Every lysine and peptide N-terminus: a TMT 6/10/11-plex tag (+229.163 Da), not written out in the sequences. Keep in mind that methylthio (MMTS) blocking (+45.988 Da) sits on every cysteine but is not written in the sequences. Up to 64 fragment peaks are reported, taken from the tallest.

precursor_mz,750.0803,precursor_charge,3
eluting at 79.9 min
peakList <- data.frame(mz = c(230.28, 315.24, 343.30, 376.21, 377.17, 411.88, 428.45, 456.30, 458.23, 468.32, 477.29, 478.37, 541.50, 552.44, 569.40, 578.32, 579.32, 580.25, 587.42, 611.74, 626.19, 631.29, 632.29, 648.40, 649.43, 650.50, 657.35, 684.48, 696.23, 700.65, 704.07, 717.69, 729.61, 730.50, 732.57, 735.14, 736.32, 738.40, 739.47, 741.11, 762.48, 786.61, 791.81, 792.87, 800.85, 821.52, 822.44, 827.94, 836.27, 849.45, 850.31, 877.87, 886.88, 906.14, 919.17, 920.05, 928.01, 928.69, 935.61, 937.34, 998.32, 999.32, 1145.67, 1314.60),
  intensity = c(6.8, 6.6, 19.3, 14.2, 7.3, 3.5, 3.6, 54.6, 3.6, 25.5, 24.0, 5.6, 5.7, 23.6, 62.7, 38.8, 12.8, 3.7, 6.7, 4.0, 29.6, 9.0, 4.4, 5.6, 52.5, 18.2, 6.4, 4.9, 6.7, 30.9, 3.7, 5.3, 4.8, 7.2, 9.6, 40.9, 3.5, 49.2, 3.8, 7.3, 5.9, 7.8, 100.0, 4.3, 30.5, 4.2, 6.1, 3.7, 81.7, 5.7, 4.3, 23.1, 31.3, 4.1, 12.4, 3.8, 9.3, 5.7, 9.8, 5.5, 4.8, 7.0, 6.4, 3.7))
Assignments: y1 = 376.21 | b2 = 458.23 | b6++ = 468.32 | y2 = 477.29 | y2 M+1 = 478.37 | b8++ = 552.44 | y3 = 578.32 | y3 M+1 = 579.32 | b9++ = 626.19 | y4-H2O = 631.29 | y4-H2O M+1 = 632.29 | y10-H2O++ = 648.40 | y4 = 649.43 | y4 M+1 = 650.50 | y10++ = 657.35 | b4 = 684.48 | b10++ = 700.65 | b11-H2O++ = 735.14 | y5 = 762.48 | b12++ = 800.85 | b5 = 821.52 | b13++ = 836.27 | y6 = 849.45 | b14-H2O++ or b14-NH3++ = 877.87 | b14++ = 886.88 | b15-H2O++ = 928.01 | b6 = 935.61 | y8 = 1145.67
Proposed sequence: VELLHNPAFCSLATTK - 99%
Molecular formula: C95[13C]8H168N22[15N]2O27S2; Calculated monoisotopic mass: 2247.2161 Da; Matched intensity: 55%; From protein: Complement C3 (C3, P01024); Location: 864-879; Measured neutral mass: 2247.219 Da; Order taken from the database: V1-E2, P7-A8

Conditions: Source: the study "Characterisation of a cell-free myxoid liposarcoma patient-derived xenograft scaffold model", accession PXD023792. Taxonomy: Homo sapiens. Sample conditions: material: decellularised tumour scaffold; clinical group: myxoid liposarcoma. The protease here was trypsin. Fragmentation: CID; instrument: Orbitrap Fusion. Low-resolution MS/MS; allow 0.5 m/z on fragment masses.